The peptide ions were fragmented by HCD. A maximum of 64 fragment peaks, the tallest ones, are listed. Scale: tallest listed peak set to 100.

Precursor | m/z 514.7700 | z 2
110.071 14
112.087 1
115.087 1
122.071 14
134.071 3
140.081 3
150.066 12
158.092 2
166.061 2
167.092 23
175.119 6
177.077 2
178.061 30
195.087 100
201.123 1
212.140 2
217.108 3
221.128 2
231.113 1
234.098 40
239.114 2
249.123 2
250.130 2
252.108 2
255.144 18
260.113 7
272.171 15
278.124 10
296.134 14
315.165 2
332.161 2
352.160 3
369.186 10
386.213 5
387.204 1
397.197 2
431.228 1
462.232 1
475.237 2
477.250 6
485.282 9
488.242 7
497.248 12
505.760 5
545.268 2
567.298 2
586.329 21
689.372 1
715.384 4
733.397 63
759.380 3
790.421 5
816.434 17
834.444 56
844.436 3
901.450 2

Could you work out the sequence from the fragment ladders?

Precursor record: m/z 514.7700 | charge 2+ | neutral mass 1027.525 Da.

From the C-terminus, the y series, with water plus one proton (19.018) as its origin:
y1 175.119: +156.101 = R
y2 272.171: +97.052 = P
y3 386.213: +114.042 = N
y4 485.282: +99.069 = V
y5 586.329: +101.047 = T
y6 733.397: +147.068 = F
y7 834.444: +101.047 = T
Last y ion to whole peptide (MH+): 194.09 = a gap that may be G + H, or P + P (this step gives no order)

b ladder (N-terminus first), start = proton (1.007):
b2 195.087: +194.080 = a gap that may be G + H (this step gives no order)
b3 296.134: +101.047 = T

Putting the steps together: <194.080>TFTVNPR. This is not a full sequence.

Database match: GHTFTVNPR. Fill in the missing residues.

The gap of 194.080 is GH, calculated 194.080.
Calculated mass 1027.520 Da; observed 1027.525 Da.

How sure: 0.90
Ion assignments: 175.12 [y1 +R] | 272.17 [y2 +P] | 386.21 [y3 +N] | 485.28 [y4 +V] | 586.33 [y5 +T] | 733.40 [y6 +F] | 834.44 [y7 +T] | 195.09 [b2 +GH] | 296.13 [b3 +T] | 158.09 [y1-NH3] | 255.14 [y2-NH3] | 369.19 [y3-NH3] | 715.38 [y6-H2O] | 816.43 [y7-H2O] | 477.25 [y8-H2O²⁺] | 177.08 [b2-H2O] | 278.12 [b3-H2O] | 167.09 [a2] | 505.76 [prec-H2O²⁺] | 201.12 [internal TV] | 221.13 [internal TF-CO] | 231.11 [internal TF-H2O] | 239.11 [internal HT] | 249.12 [internal TF] | 315.17 [internal TVN] | 462.23 [internal FTVN] | 110.07 [Imm-H] | 112.09 [Imm-R-NH3]